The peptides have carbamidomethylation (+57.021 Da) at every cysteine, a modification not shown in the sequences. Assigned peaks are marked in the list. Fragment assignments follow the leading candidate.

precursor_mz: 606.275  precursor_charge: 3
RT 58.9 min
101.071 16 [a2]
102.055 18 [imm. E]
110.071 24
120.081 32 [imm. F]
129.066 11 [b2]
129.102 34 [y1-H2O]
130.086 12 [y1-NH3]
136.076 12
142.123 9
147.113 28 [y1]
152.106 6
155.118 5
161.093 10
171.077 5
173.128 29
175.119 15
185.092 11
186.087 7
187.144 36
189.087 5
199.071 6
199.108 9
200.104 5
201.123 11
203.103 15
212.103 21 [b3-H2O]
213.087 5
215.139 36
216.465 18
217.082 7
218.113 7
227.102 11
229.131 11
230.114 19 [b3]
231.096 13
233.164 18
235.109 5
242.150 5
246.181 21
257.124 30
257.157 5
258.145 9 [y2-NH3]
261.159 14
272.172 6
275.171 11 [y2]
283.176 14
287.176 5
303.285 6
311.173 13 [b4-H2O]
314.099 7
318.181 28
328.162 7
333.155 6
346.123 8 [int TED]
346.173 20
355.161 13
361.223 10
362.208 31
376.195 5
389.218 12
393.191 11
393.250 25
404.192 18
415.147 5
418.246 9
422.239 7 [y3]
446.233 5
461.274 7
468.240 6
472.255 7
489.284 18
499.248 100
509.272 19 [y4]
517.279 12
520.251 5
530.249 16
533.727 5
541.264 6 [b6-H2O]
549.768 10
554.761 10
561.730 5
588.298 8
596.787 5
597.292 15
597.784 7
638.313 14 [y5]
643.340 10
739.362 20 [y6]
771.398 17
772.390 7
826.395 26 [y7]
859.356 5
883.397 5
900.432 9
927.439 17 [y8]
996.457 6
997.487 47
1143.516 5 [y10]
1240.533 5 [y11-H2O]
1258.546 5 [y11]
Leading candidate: GATVTEDSETSTESFQK, probability 0.99
Explained intensity: 26%
Cleavages seen: 12 of 16
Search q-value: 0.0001
Taxon: Homo sapiens
Observed mass: 1815.803 Da
Residues the ladder does not order: G1-A2, V4-E6, S8-E9
Likely co-fragmented peptide: LTPEQLHSMR/2 at m/z 606.31, with y1 175.12, b2 215.14, y3 393.19, y4 530.25, y6 771.40, y7 900.43, y8 997.49

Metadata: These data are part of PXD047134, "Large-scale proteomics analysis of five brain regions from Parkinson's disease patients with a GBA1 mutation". In terms of species, the sample is from Homo sapiens. The sample: material: brain tissue; clinical group: idiopathic Parkinson's disease. The proteins underwent trypsin digestion. Data were collected with HCD fragmentation on Q Exactive HF.